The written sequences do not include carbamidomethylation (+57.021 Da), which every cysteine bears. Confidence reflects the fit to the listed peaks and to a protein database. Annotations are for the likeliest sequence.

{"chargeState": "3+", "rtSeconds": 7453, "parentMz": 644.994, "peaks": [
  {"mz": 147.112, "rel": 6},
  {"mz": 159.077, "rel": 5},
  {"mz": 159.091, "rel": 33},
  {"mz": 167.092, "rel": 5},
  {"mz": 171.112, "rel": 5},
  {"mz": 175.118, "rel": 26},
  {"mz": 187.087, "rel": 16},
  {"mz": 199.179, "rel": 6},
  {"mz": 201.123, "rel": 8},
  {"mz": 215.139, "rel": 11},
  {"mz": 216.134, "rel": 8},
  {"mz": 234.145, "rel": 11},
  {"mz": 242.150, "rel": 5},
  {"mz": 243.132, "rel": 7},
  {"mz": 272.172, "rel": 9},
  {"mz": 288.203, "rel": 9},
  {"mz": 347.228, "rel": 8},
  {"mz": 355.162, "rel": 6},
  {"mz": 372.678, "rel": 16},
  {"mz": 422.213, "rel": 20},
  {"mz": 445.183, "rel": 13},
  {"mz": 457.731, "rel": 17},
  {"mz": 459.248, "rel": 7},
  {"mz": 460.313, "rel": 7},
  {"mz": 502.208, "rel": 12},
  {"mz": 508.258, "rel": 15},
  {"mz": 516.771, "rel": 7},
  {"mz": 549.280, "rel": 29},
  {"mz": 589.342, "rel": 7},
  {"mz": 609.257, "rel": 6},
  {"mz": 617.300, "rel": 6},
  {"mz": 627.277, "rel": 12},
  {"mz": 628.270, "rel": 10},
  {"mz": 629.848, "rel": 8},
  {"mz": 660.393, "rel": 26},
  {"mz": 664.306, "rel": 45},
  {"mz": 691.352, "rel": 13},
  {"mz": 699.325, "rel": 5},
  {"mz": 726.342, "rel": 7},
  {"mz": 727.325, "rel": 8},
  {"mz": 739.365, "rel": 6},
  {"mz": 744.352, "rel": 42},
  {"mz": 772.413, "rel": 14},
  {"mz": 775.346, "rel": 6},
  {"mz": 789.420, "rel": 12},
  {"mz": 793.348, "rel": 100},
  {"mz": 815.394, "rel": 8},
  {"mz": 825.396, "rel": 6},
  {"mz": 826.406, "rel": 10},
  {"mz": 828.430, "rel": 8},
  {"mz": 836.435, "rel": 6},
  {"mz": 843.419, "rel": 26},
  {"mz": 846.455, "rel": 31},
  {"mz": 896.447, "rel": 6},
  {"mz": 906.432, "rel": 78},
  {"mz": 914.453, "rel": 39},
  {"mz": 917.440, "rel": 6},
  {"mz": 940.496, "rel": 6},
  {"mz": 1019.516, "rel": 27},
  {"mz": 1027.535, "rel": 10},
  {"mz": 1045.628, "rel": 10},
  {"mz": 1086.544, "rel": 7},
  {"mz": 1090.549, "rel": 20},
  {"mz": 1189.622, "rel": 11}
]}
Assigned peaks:
175.118 → y1
288.203 → y2
549.280 → y4
664.306 → y5
793.348 → y6
906.432 → y7
1019.516 → y8
1090.549 → y9
1189.622 → y10
744.352 → b8
843.419 → b9
914.453 → b10
1027.535 → b11
355.162 → b4-H2O
627.277 → b7-H2O
726.342 → b8-H2O
727.325 → b8-NH3
896.447 → b10-H2O
171.112 → internal AV
215.139 → internal TI
243.132 → internal LE
Sequence: SPTSSNAVVAILEDCTIR
Reliability: very high, 98%
Alternative assignments: none found
Modifications: only the fixed ones | Chemical formula: C80H137N23O30S | Calculated monoisotopic mass: 1931.9622 Da | Bonds covered: 9 of 17 | Termini: one end was not made by the enzyme | Order not fixed by the main ion series: S1-V8, C15-T16

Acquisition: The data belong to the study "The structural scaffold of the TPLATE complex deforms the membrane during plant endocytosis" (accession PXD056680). The sample derives from Arabidopsis thaliana. For digestion, trypsin was used.